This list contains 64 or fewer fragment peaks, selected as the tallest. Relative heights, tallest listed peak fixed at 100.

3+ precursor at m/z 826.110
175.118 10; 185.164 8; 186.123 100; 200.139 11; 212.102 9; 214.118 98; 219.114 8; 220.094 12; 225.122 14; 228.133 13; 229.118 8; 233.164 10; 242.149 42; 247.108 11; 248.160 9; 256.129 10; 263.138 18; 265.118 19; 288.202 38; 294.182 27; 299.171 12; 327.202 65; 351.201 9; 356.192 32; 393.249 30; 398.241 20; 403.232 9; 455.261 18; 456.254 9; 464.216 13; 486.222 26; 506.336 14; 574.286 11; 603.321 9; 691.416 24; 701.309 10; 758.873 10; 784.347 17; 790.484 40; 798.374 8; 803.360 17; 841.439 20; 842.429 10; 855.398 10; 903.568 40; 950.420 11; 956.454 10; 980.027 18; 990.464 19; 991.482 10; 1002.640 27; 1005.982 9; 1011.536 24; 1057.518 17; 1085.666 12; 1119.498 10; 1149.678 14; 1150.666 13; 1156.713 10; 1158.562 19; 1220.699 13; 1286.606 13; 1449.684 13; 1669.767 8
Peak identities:
294.182  y2 +FK
393.249  y3 +V
506.336  y4 +I
691.416  y6 +NA
790.484  y7 +V
903.568  y8 +L
1002.640  y9 +V
1149.678  y10 +M[Oxidation]
1220.699  y11 +A
1011.536  y19^2
214.118  b2 +NV
327.202  b3 +L
455.261  b4 +Q
1156.713  y11-CH4SO
186.123  a2
299.171  int(NAI)
398.241  int(LVNA)
486.222  int(PSSVD)
Possible sequences: {"NVLQPSSVDSQTAM[Oxidation]VLVNAIVFK": "near certain"}
Modifications: oxidation on M14
Chemical formula: C109H182N28O35S
Calculated mass: 2475.3043 Da
Intensity explained: 49%
Bond coverage: 12 of 22
Protein match: Ovalbumin (SERPINB14, P01012)
Position in protein: 160-182
Observed mass: 2475.308 Da
Likely interfering peptide: IQNIVELGYYQTTDGHMIDLR (3+), giving y1 175.118, b2 242.149, y2 288.202, b3 356.192, y3 403.232, y7 841.439, y9 1057.518, y10 1158.562, y12 1449.684, y14 1669.767

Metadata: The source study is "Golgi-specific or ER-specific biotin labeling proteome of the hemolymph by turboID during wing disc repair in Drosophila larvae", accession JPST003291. The sample under study is from Drosophila melanogaster. Experimental condition: material: larval hemolymph; genotype: fat body Mgat2-V5-TurboID (Golgi-targeted); treatment: wing disc ablation. Digestion was done with trypsin. Data were collected with HCD fragmentation on Q Exactive.